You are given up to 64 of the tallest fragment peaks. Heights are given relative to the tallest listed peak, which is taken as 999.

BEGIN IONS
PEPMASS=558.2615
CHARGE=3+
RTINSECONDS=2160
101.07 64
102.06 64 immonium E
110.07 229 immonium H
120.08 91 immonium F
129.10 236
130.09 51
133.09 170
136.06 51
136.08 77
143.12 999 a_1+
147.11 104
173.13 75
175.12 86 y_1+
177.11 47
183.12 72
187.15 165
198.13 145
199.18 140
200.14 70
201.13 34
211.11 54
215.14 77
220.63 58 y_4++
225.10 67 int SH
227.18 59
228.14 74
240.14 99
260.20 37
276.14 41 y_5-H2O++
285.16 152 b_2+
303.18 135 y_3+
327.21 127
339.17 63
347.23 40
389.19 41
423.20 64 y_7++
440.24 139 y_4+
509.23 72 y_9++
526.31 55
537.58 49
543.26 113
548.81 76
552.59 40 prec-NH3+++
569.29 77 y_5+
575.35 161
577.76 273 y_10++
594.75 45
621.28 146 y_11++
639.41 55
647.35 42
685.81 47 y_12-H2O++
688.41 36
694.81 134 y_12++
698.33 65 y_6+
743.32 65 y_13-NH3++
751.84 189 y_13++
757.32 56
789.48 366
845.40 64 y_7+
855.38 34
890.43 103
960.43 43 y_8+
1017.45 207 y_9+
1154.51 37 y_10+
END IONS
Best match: [+57.0215]-LNFSHGDFEEHGAR (prob. 85%)
Monoisotopic mass: 1671.7390 Da
Error: +14.1 ppm
Neutral mass: 1671.763 Da
Residues the ladder does not order: G12-A13

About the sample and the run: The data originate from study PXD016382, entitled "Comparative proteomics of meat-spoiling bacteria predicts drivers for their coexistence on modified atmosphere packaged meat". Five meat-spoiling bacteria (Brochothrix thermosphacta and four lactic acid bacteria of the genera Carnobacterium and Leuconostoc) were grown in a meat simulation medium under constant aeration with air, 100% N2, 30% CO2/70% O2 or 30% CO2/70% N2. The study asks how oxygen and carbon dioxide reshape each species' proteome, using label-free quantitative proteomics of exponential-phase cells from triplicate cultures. Sample details: material: bacterial cells; medium: meat simulation medium; time: exponential growth phase. Protein cleavage by trypsin. Note that the data were acquired on Q Exactive HF-X with HCD fragmentation.